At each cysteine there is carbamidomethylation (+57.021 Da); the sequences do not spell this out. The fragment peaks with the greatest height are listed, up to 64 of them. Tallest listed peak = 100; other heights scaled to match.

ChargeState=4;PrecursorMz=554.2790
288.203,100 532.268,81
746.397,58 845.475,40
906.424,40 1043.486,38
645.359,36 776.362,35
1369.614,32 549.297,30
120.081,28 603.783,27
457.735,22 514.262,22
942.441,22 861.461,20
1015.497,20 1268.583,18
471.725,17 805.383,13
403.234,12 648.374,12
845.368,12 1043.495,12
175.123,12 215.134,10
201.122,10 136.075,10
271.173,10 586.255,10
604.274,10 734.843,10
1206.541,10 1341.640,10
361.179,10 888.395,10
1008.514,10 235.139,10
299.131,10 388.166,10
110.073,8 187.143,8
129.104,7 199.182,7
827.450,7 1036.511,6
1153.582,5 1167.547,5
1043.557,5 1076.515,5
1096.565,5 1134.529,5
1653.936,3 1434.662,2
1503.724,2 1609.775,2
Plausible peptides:
1. TPVSRDYSHYYVTIEDLR: confident, 99%
Formula: C99H148N26O32
Matched intensity: 60%
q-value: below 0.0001
Observed mass: 2213.087 Da
Order not fixed by the main ion series: T1-P2, V3-S8, L17-R18
Peak annotations: y(2) = 288.20, y(3) = 403.23, y(4) = 532.27, y(5) = 645.36, y(6) = 746.40, y(7) = 845.48, y(16)++ = 1008.51, b(8) = 906.42, b(9) = 1043.50, b(10) = 1206.54, b(10)++ = 603.78, b(11) = 1369.61, b(12)++ = 734.84, y(2)-NH3 = 271.17, y(4)-H2O = 514.26, y(7)-H2O = 827.45, y(9)-H2O = 1153.58, b(13)-H2O++ = 776.36, a(9) = 1015.50, VT internal = 201.12, immonium H = 110.07, immonium Y = 136.08

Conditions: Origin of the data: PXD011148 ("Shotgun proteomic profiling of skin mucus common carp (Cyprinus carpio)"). The sample was prepared from Cyprinus carpio. Sample conditions: material: skin mucus; treatment: non-exposed control; group: non-exposed control. The digesting enzyme was trypsin. Recorded on TripleTOF 5600.